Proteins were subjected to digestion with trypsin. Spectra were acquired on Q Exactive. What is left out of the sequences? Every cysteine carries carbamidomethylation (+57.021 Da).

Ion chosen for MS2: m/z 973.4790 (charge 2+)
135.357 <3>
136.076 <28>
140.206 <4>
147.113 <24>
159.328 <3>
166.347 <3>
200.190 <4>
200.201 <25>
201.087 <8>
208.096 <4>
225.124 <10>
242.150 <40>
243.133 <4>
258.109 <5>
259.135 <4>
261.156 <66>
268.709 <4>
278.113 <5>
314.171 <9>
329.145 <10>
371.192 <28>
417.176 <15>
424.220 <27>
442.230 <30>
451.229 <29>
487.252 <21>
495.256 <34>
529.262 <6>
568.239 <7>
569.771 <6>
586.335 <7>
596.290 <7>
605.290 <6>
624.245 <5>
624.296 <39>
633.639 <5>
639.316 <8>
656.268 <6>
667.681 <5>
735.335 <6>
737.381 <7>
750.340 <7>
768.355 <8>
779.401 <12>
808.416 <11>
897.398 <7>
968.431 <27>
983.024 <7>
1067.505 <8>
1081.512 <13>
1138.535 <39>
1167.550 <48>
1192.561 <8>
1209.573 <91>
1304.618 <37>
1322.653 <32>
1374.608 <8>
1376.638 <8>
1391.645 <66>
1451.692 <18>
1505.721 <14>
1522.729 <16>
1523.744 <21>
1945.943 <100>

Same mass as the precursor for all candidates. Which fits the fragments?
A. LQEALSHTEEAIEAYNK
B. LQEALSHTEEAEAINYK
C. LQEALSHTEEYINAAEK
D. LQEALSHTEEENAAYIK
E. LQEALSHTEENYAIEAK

A = LQEALSHTEEAIEAYNK.

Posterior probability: 0.99
Fragment ions: imm(Y) (136.076); y1 (147.113); internal EA (201.087); b2-NH3 (225.124); b2 (242.150); internal IE (243.133); internal QE (258.109); y2 (261.156); internal YN (278.113); internal EAL (314.171); internal QEA (329.145); b3 (371.192); y3 (424.220); b4 (442.230); y4 (495.256); b10(2+) (569.771); b11-H2O(2+) (596.290); b11(2+) (605.290); y5 (624.296); y6 (737.381); b7 (779.401); y7 (808.416); b10 (1138.535); y10 (1167.550); b11-NH3 (1192.561); b11 (1209.573); y11 (1304.618); b12 (1322.653); y12-NH3 (1374.608); y12 (1391.645); b13 (1451.692); b14-NH3 (1505.721); b14 (1522.729); b14 13C (1523.744); prec (1945.943)